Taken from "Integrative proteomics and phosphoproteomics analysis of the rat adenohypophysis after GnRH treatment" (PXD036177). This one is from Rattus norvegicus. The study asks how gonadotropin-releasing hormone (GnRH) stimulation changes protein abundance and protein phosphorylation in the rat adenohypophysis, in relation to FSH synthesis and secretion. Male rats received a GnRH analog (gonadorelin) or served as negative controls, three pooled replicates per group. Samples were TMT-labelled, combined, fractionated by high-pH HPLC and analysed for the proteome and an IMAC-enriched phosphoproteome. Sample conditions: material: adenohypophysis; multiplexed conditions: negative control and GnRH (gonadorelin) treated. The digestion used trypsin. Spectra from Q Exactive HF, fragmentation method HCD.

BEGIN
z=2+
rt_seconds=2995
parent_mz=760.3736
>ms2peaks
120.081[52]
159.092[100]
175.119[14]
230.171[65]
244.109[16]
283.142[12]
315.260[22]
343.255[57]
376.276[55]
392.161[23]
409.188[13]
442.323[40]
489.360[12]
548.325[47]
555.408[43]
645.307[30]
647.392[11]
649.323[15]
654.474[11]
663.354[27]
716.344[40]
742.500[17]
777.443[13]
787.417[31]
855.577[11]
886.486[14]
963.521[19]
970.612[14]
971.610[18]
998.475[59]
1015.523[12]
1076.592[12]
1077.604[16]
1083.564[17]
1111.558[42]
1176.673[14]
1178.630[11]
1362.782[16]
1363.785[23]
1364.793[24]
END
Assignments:
409.19 y3 +WGF
645.31 b4
716.34 b5 +A
998.48 b9
1111.56 b10 +I
1083.56 a10
283.14 internal-PAGG
120.08 imm(F)
159.09 imm(W)
230.17 whole tag
Hits:
1. (+229.16)-GQDDAPAGGIWGF | likely, 75%
Neutral mass: 1518.733 Da